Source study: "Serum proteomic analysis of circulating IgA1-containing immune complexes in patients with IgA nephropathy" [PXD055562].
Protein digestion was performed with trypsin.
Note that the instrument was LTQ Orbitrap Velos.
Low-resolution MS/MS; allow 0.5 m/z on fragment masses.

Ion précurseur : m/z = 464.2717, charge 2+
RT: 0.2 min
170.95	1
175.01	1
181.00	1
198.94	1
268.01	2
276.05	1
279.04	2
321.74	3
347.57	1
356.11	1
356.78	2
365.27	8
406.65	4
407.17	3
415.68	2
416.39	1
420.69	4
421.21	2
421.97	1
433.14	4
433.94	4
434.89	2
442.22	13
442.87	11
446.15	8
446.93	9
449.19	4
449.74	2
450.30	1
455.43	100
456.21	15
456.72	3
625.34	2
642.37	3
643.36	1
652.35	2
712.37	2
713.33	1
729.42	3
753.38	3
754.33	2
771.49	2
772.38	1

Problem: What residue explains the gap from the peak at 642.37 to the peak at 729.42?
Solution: Gap: 87.05 | Match: serine (S) | Residue mass: 87.03

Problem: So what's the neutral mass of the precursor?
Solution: It comes to 926.529 Da, via (m/z − 1.00728) × 2.

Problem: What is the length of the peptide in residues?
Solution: It has 8 residues.

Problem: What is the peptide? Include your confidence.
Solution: PTSPLRTR - secure, 98%

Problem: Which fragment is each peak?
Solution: 321.74 is y5^2, 365.27 is y6^2 or b4-H2O, 415.68 is y7^2, 455.43 is prec-H2O^2, 625.34 is y5-NH3, 642.37 is y5, 643.36 is y5 iso1, 712.37 is y6-NH3, 713.33 is y6-NH3 iso1, 729.42 is y6, 753.38 is b7, 754.33 is b7 iso1